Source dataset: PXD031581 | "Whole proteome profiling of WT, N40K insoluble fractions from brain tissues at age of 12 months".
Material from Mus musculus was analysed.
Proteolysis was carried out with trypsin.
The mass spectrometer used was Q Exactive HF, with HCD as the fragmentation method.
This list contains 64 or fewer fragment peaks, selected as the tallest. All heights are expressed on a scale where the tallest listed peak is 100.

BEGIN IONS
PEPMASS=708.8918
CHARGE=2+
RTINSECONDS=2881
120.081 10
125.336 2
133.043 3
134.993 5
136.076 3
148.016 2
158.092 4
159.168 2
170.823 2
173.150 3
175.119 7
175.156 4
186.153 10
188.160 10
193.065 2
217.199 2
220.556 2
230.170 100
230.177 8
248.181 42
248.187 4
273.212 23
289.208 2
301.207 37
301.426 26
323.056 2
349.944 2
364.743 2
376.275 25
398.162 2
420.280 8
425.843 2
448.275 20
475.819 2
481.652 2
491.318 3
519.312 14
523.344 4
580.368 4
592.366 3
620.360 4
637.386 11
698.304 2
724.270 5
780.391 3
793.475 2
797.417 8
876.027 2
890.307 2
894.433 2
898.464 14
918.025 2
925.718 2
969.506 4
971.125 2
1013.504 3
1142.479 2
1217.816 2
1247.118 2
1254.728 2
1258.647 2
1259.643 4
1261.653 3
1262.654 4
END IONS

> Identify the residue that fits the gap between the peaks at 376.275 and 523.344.
Gap 147.069: phenylalanine (F), residue mass 147.068.

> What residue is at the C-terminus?
Lysine, symbol K.

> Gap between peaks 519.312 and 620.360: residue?
Gap: 101.048 | Match: threonine (T) | Residue mass: 101.048

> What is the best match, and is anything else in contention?
(tmt)-AFATC(cam)GGFK(tmt) (confident, 99%)

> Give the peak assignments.
120.081 imm. F
133.043 imm. C(cam)
230.170 whole tag
273.212 a1
301.207 b1
376.275 y1
420.280 a2
448.275 b2
491.318 a3
519.312 b3
523.344 y2
580.368 y3
592.366 a4
620.360 b4
637.386 y4
780.391 b5
797.417 y5
894.433 b7
898.464 y6
969.506 y7